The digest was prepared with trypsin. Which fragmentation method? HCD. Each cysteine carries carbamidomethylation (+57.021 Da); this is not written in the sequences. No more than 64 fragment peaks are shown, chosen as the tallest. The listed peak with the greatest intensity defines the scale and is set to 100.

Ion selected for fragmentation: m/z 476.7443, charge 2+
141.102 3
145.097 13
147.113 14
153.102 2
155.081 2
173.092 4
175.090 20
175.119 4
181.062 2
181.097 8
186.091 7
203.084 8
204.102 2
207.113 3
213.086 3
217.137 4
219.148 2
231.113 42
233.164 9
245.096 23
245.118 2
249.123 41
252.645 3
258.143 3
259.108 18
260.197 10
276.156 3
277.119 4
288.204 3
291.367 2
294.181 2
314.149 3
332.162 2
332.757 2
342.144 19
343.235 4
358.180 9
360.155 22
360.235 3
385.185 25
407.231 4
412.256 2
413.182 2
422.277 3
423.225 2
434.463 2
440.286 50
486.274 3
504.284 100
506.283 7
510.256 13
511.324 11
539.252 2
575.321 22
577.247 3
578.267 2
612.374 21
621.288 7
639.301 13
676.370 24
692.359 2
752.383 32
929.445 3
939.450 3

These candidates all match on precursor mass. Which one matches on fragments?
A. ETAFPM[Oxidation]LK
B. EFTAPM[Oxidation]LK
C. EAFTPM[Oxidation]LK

B

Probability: 99%
Interpreted peaks: 504.284 -> y4, 440.286 -> y4-CH4SO, 249.123 -> a2, 676.370 -> y6, 575.321 -> y5, 360.155 -> b3-H2O, 612.374 -> y6-CH4SO, 259.108 -> b2-H2O, 147.113 -> y1, 511.324 -> y5-CH4SO, 260.197 -> y2, 358.180 -> int. PM[Oxidation]L, 277.119 -> b2, 343.235 -> y3-CH4SO, 407.231 -> y3, 252.645 -> y4^2+, 486.274 -> y4-H2O